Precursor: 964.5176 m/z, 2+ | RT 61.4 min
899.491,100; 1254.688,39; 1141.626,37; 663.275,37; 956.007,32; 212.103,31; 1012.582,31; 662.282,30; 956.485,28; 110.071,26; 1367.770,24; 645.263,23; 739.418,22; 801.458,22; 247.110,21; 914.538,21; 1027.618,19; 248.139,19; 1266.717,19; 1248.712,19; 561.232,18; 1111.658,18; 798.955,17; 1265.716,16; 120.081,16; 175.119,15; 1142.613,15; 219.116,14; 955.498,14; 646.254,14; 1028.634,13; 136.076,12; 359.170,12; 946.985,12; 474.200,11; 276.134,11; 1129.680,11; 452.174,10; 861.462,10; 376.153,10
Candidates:
#1 M(ox)VENALLEIPSGLVEAAR [probable]
PTMs: oxidation on M1
Formula: C83H142N22O28S
Calculated monoisotopic mass: 1927.0085 Da
Precursor error: +6.3 ppm
Explained intensity: 41%
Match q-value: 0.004
Measured neutral mass: 1927.021 Da
Residues the ladder does not order: M1-V2, N4-A5, P10-A17
Fragment ions: 175.119 is y(1) | 899.491 is y(9) | 1012.582 is y(10) | 1141.626 is y(11) | 1254.688 is y(12) | 1367.770 is y(13) | 247.110 is b(2) | 376.153 is b(3) | 561.232 is b(5) | 219.116 is a(2) | 955.498 is precursor-H2O²⁺ | 956.007 is precursor-NH3²⁺

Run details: Proteins were proteolysed with trypsin. Recorded with HCD fragmentation (instrument: Q Exactive).